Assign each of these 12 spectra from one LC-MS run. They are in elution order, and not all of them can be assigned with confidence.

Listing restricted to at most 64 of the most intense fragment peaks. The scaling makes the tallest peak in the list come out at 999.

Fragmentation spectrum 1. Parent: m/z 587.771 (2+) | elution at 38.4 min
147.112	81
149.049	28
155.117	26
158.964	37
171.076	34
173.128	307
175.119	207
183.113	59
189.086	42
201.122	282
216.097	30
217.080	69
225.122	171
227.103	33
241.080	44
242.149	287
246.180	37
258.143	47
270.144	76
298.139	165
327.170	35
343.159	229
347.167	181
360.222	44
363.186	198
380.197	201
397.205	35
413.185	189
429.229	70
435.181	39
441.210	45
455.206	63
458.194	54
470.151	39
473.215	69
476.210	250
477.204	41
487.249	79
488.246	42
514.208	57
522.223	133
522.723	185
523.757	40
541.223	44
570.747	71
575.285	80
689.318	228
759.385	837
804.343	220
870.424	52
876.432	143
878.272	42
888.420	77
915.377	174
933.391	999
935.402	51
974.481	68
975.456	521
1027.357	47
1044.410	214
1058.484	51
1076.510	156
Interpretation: LQEDNVEGDR
P(correct): 99%
Could also be: nothing close
Ions assigned: 175.12: y1; 225.12: b2-NH3; 242.15: b2; 343.16: NVE internal; 347.17: y3; 458.19: y4-H2O; 476.21: y4; 522.22: y9-H2O 2+; 522.72: y9-NH3 2+; 575.29: y5; 689.32: y6; 804.34: y7; 915.38: y8-H2O; 933.39: y8; 1044.41: y9-NH3

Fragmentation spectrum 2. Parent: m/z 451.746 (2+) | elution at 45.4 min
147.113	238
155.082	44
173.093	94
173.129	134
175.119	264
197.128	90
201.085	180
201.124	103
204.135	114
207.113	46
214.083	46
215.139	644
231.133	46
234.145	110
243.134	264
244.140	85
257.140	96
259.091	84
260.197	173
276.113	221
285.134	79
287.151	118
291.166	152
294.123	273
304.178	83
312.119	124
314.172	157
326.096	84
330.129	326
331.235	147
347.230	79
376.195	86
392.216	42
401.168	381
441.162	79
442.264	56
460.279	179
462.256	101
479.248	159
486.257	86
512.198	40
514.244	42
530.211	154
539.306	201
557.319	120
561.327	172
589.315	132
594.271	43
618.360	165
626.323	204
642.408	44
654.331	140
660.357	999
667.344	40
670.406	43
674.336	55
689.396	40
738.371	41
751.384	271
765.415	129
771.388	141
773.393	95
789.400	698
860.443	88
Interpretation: IEAEEAIK
P(correct): 99%
Could also be: nothing close
Ions assigned: 147.11: y1; 215.14: a2; 243.13: b2; 260.20: y2; 312.12: EAE-H2O internal; 314.17: b3; 330.13: EAE internal; 331.24: y3; 401.17: AEEA internal; 442.26: y4-H2O; 460.28: y4; 589.32: y5; 660.36: y6; 738.37: b7-H2O; 771.39: y7-H2O; 789.40: y7

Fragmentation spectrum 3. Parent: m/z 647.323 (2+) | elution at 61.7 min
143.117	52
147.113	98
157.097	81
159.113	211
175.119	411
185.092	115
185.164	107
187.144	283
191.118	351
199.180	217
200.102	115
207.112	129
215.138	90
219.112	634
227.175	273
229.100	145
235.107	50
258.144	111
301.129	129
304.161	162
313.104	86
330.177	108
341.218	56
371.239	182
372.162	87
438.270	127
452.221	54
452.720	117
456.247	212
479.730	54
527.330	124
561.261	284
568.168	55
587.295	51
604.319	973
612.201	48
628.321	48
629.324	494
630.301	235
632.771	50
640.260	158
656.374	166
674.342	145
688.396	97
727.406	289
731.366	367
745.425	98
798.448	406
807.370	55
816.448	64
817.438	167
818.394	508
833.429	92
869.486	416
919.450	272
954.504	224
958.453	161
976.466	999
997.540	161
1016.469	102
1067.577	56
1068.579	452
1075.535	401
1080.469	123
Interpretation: FAVGTSGLGAEER
P(correct): 99%
Could also be: nothing close
Ions assigned: 175.12: y1; 191.12: a2; 219.11: b2; 258.14: VGT internal; 304.16: y2; 479.73: y10-H2O 2+; 561.26: y5; 674.34: y6; 731.37: y7; 818.39: y8; 919.45: y9; 958.45: y10-H2O; 976.47: y10; 1075.54: y11

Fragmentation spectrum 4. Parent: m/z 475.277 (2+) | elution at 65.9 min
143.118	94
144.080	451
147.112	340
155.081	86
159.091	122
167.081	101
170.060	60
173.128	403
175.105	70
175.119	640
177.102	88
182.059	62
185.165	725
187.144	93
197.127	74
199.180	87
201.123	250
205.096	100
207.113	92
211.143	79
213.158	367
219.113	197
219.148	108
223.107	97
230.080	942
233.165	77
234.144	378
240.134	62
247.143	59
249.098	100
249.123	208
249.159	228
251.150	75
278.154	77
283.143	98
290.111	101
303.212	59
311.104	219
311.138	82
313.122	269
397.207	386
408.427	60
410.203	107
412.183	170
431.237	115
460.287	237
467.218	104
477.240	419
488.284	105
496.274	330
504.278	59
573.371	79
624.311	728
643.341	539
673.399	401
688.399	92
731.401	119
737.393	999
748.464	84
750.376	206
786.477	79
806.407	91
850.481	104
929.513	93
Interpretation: VLLFSQSR
P(correct): 99%
Could also be: nothing close
Ions assigned: 175.12: y1; 185.17: a2; 213.16: b2; 477.24: y4; 624.31: y5; 688.40: b6; 737.39: y6; 850.48: y7

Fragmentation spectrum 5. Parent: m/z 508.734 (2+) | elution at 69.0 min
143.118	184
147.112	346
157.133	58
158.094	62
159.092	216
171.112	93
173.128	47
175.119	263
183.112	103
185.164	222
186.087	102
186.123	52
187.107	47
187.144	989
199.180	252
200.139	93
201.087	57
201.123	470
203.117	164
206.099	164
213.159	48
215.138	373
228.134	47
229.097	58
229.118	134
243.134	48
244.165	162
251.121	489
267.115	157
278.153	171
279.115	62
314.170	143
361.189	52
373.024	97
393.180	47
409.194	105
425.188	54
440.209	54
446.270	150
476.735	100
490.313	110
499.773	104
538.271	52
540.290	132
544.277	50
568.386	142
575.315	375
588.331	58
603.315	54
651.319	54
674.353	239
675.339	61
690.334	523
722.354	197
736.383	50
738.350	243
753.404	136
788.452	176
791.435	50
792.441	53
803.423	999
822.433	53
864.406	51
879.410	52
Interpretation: MFAEIM[Oxidation]MK
P(correct): 80%
Could also be: MFAEIMM[Oxidation]K (prob. 5%)
These differ only in where the modification sits.
Ions assigned (best match): 147.11: y1; 251.12: a2; 278.15: y2; 279.12: b2; 361.19: y3-CH4SO; 425.19: y3; 476.74: precursor-CH4SO 2+; 538.27: y4; 603.32: y5-CH4SO; 674.35: y6-CH4SO; 738.35: y6

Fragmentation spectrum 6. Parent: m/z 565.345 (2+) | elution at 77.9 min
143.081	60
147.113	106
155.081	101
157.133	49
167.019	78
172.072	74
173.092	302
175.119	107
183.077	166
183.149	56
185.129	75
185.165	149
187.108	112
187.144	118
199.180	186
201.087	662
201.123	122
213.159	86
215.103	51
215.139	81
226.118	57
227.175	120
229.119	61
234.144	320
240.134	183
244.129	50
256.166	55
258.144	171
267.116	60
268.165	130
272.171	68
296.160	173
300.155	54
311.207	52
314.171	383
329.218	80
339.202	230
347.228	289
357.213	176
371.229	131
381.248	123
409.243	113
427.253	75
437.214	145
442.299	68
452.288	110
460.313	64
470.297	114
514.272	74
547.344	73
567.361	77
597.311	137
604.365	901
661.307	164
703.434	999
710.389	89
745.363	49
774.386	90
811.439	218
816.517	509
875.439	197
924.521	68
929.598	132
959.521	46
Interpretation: EAIIVGSIISK
P(correct): 99%
Could also be: nothing close
Ions assigned: 147.11: y1; 157.13: AI-CO internal; 173.09: a2; 183.08: b2-H2O; 185.13: AI internal; 185.17: IV-CO internal; 199.18: II-CO internal; 201.09: b2; 201.12: SI internal; 213.16: IV internal; 226.12: VGS-H2O internal; 227.18: II internal; 234.14: y2; 240.13: GSI-H2O internal; 244.13: VGS internal; 258.14: GSI internal; 296.16: b3-H2O; 314.17: b3; 329.22: y3-H2O; 347.23: y3; 357.21: IVGS internal; 371.23: GSII internal; 409.24: b4-H2O; 427.25: b4; 442.30: y4-H2O; 460.31: y4; 547.34: y5; 604.37: y6; 703.43: y7; 816.52: y8; 929.60: y9

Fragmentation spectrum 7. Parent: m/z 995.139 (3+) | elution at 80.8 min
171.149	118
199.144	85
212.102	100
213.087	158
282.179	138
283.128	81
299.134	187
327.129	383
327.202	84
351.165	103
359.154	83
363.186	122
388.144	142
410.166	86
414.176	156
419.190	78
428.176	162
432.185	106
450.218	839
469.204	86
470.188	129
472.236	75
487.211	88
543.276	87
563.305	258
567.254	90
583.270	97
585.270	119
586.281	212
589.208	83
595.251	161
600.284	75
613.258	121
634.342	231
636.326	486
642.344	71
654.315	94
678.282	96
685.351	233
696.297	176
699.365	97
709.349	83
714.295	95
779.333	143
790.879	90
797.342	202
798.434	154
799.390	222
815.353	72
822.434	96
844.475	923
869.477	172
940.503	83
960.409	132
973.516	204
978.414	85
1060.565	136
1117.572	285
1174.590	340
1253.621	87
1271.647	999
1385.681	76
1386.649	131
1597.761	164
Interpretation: VVQGSDVLAADSDEPDNPGGSEPLAISSEK
P(correct): 99%
Could also be: nothing close
Ions assigned: 171.15: a2; 199.14: b2; 212.10: NP internal; 213.09: PD internal; 282.18: PLA internal; 299.13: PGGS internal; 327.13: PDN internal; 327.20: b3; 359.15: GSDV internal; 363.19: y3; 388.14: QGSD internal; 428.18: PGGSE internal; 450.22: y4; 563.31: y5; 586.28: b6; 634.34: y6; 636.33: y13 2+; 685.35: b7; 790.88: y16-NH3 2+; 798.43: b8; 799.39: y16 2+; 844.48: y8; 869.48: b9; 940.50: b10; 973.52: y9; 1117.57: y11; 1174.59: y12; 1253.62: y13-H2O; 1271.65: y13; 1385.68: y14; 1386.65: b14; 1597.76: y16

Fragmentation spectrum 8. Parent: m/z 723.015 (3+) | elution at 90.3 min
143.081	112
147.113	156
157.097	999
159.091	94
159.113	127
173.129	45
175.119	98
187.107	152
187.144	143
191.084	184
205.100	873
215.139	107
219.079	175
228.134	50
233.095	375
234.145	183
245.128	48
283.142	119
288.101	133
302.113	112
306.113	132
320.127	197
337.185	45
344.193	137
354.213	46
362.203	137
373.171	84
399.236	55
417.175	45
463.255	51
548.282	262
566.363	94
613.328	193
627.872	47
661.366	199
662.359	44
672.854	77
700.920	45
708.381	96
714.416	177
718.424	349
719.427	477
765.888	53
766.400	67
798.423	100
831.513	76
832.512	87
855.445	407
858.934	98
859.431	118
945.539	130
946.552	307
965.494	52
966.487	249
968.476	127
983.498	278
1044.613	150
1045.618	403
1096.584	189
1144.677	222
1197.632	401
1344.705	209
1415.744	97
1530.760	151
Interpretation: TMSMSVDAFTIQGHLWQSK
P(correct): 99%
Could also be: nothing close
Ions assigned: 147.11: y1; 159.09: imm(W); 159.11: SV-CO internal; 187.11: SV internal; 187.14: TI-CO internal; 191.08: MS-CO internal; 205.10: a2; 215.14: TI internal; 219.08: MS internal; 233.10: b2; 234.15: y2; 288.10: SMS-H2O internal; 302.11: b3-H2O; 306.11: SMS internal; 320.13: b3; 344.19: y3-H2O; 362.20: y3; 373.17: SVDA internal; 548.28: y4; 661.37: y5; 672.85: y11 2+; 708.38: y12 2+; 765.89: y13 2+; 798.42: y6; 855.45: y7; 858.93: y15 2+; 859.43: y15 2+ 13C; 965.49: y8-H2O; 966.49: y8-NH3; 983.50: y8; 1096.58: y9; 1197.63: y10; 1344.71: y11; 1415.74: y12; 1530.76: y13

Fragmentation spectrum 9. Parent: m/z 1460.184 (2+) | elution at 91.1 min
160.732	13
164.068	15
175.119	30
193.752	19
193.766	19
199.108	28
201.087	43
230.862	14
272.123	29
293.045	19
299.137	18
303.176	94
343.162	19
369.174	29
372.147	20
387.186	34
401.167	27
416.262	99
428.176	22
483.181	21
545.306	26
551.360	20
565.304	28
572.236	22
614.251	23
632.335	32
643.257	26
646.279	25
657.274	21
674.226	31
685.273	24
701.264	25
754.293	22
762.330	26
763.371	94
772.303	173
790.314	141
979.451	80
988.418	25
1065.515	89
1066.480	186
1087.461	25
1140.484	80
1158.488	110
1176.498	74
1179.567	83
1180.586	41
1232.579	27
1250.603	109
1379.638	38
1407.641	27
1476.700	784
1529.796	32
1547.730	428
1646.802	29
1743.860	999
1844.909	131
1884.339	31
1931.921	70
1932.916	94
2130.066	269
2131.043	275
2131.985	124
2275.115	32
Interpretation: AEAESGTGSPTSTPVAPEALSSEMSELGAR
P(correct): 99%
Could also be: nothing close
Ions assigned: 175.12: y1; 199.11: PT internal; 201.09: b2; 272.12: b3; 303.18: y3; 343.16: TGSP internal; 369.17: APEA internal; 387.19: PTST internal; 401.17: b4; 416.26: y4; 545.31: y5; 632.34: y6; 685.27: b8-H2O; 762.33: a9; 763.37: y7; 772.30: b9-H2O; 790.31: b9; 979.45: y9; 988.42: b11; 1065.52: y21 2+; 1066.48: y10; 1158.49: b13-H2O; 1176.50: b13; 1179.57: y11; 1232.58: y12-H2O; 1250.60: y12; 1379.64: y13; 1476.70: y14; 1547.73: y15; 1646.80: y16; 1743.86: y17; 1844.91: y18; 1931.92: y19; 1932.92: y19 13C; 2130.07: y21

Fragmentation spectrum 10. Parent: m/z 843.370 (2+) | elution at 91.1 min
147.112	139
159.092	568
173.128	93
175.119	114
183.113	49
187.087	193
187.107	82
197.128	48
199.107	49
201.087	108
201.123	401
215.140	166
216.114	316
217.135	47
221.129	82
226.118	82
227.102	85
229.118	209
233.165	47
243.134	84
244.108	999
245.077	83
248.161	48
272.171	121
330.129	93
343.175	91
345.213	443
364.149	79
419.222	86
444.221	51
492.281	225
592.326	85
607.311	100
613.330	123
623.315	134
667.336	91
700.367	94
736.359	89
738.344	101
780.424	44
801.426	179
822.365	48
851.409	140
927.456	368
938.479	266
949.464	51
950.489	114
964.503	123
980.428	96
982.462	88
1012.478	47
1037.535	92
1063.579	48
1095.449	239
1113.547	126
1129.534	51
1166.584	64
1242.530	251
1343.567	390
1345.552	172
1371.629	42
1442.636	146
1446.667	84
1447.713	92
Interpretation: GWVTFDEDEDFPTK
P(correct): 99%
Could also be: nothing close
Ions assigned: 147.11: y1; 159.09: imm(W); 173.13: VT-CO internal; 183.11: VT-H2O internal; 199.11: PT internal; 201.12: VT internal; 216.11: a2; 244.11: b2; 245.08: DE internal; 248.16: y2; 343.18: b3; 345.21: y3; 364.15: TFD internal; 444.22: b4; 492.28: y4; 607.31: y5; 736.36: y6; 980.43: y8; 1095.45: y9; 1242.53: y10; 1343.57: y11; 1442.64: y12

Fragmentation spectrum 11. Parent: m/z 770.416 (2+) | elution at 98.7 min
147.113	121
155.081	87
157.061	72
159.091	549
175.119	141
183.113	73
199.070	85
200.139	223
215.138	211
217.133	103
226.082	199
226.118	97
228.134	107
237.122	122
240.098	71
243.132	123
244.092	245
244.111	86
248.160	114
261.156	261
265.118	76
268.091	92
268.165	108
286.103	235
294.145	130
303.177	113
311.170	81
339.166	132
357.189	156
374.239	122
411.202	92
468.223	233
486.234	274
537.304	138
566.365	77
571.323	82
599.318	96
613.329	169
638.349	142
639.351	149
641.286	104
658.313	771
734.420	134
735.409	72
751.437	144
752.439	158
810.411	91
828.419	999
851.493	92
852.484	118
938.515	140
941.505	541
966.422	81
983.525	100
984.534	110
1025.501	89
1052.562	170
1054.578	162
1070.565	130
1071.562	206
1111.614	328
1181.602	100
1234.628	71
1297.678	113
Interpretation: EIWGLIGIPEEQR
P(correct): 90%
Could also be: nothing close
Ions assigned: 159.09: imm(W); 175.12: y1; 215.14: a2; 243.13: b2; 268.17: GIP internal; 303.18: y2; 357.19: IWG internal; 411.20: b3-H2O; 468.22: b4-H2O; 486.23: b4; 571.32: a5; 599.32: b5; 641.29: y5-NH3; 658.31: y5; 810.41: y7-H2O; 828.42: y7; 941.51: y8; 1054.58: y9; 1111.61: y10; 1297.68: y11

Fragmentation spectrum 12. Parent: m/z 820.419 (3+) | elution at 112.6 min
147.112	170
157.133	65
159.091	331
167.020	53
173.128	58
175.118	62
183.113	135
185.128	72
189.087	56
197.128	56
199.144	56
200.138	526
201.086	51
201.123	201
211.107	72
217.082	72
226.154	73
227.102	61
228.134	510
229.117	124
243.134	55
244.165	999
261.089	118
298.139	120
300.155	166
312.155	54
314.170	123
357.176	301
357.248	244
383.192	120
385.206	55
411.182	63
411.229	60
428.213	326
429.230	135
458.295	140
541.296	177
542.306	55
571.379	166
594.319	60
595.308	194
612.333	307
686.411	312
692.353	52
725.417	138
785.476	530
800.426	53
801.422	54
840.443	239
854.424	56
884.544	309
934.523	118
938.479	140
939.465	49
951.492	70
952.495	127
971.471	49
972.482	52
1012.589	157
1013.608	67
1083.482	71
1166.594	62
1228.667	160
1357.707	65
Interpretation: NLEALALDMMESEQVVDLTLPK
P(correct): 99%
Could also be: nothing close
Ions assigned: 147.11: y1; 157.13: AL-CO internal; 185.13: AL internal; 189.09: ES-CO internal; 199.14: VV internal; 200.14: a2; 201.09: EA internal; 201.12: LD-CO internal; 211.11: b2-NH3; 217.08: ES internal; 226.15: y2-H2O; 228.13: b2; 229.12: LD internal; 243.13: LE internal; 244.17: y2; 261.09: ME internal; 300.16: ALD internal; 314.17: LEA internal; 357.18: b3; 357.25: y3; 385.21: EALA internal; 411.18: b4-NH3; 428.21: b4; 429.23: VDLT internal; 458.30: y4; 541.30: b5; 571.38: y5; 594.32: b6-H2O; 595.31: b6-NH3; 612.33: b6; 686.41: y6; 725.42: b7; 785.48: y7; 840.44: b8; 884.54: y8; 1228.67: y11; 1357.71: y12

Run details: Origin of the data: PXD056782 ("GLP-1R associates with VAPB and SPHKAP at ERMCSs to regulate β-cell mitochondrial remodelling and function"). Biological source: Rattus norvegicus. Recorded for this sample: material: beta cell line (insulinoma cells); extract: anti-FLAG co-immunoprecipitate, on-bead tryptic digest. Protease for the digest: trypsin. Fragmentation: HCD; instrument: Q Exactive.